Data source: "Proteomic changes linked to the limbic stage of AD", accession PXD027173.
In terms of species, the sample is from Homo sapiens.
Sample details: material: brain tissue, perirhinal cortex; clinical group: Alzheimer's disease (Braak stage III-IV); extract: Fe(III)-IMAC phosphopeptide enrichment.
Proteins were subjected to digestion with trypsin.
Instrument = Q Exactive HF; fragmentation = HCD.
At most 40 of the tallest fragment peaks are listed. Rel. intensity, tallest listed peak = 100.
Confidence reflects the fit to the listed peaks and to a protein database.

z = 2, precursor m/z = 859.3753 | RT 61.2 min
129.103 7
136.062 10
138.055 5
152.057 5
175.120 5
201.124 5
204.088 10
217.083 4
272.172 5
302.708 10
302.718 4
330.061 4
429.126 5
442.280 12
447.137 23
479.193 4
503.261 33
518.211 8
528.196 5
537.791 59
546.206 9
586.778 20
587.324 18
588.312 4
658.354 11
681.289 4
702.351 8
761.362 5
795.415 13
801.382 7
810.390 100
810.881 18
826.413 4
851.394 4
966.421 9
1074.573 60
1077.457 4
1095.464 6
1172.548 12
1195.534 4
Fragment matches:
mz,ion
175.120,y(1)
217.083,b(2)
429.126,b(4)-H2O
442.280,y(4)
447.137,b(4)
518.211,a(5)
528.196,b(5)-H2O
537.791,y(10)-H3PO4^2
546.206,b(5)
586.778,y(10)^2
587.324,y(11)-H3PO4^2
658.354,y(6)
702.351,y(13)-H3PO4^2
795.415,y(7)
810.390,prec-H3PO4^2
1074.573,y(10)-H3PO4
1172.548,y(10)
Likeliest peptide: TDDDVPS[Phospho]LHSEPVAR [0.99]
Theoretical neutral mass: 1716.7356 Da | Bonds covered: 7 of 14 | Species: Homo sapiens | Order not shown by the fragments: T1-D2, P6-L8, S10-E11, P12-A14